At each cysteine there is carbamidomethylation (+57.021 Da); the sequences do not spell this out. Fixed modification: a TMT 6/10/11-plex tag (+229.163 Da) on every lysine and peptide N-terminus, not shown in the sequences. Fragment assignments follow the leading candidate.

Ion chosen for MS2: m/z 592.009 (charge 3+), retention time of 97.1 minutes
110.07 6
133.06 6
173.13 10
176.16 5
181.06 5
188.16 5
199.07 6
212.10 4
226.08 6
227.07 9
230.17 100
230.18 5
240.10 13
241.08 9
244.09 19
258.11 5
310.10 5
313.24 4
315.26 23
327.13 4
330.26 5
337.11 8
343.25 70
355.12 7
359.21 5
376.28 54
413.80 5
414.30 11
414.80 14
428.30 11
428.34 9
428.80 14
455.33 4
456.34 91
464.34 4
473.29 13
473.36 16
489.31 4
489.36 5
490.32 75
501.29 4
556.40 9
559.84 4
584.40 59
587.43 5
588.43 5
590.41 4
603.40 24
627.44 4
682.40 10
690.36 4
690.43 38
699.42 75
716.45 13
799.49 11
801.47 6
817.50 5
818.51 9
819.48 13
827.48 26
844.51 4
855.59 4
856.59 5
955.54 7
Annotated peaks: 230.17 tag ion, 240.10 internal QE-H2O, 244.09 internal QD, 258.11 internal QE, 315.26 a(1), 343.25 b(1), 376.28 y(1), 428.34 a(2), 456.34 b(2), 473.29 y(2)-NH3, 490.32 y(2), 556.40 a(3), 584.40 b(3), 603.40 y(3), 682.40 b(4)-NH3, 690.43 y(4), 699.42 b(4), 799.49 a(5), 801.47 y(5)-H2O, 819.48 y(5), 827.48 b(5), 955.54 b(6)
First choice: IIQDQQESLNK [0.99]
Formula: C71[13C]8H134N18[15N]2O25; Monoisotopic mass: 1773.0038 Da; Matched intensity: 73%; Cleavages seen: 10 of 10; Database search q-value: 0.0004

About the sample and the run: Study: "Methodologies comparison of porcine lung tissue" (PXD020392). The sample derives from Sus scrofa domesticus. Sample details: material: lung tissue; tmt mix: control and hydrogen sulfide inhalation lung samples; fraction: fraction 4. Proteins were proteolysed with trypsin. The instrument was Orbitrap Fusion Lumos, and the fragmentation method was HCD.